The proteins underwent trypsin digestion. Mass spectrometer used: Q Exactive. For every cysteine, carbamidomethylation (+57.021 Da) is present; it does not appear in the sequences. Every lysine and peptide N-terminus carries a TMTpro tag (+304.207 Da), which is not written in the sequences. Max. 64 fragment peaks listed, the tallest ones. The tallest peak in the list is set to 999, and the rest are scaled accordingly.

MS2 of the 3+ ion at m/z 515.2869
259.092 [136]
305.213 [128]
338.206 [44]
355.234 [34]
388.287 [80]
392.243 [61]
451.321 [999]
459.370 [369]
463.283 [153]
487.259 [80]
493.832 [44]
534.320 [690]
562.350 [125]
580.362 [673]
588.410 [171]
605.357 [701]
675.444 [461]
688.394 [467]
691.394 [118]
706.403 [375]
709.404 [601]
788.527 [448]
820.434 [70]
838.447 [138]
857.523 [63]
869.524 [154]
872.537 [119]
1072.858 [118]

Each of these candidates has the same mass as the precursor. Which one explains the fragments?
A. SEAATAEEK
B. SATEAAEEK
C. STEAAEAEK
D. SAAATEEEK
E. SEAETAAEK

Answer: D

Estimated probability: 99%
Marked peaks: {"451.321": "y1", "580.362": "y2", "709.404": "y3", "838.447": "y4", "392.243": "b1", "463.283": "b2", "534.320": "b3", "605.357": "b4", "706.403": "b5", "562.350": "y2-H2O", "691.394": "y3-H2O", "820.434": "y4-H2O", "688.394": "b5-H2O", "259.092": "internal EE", "305.213": "whole tag"}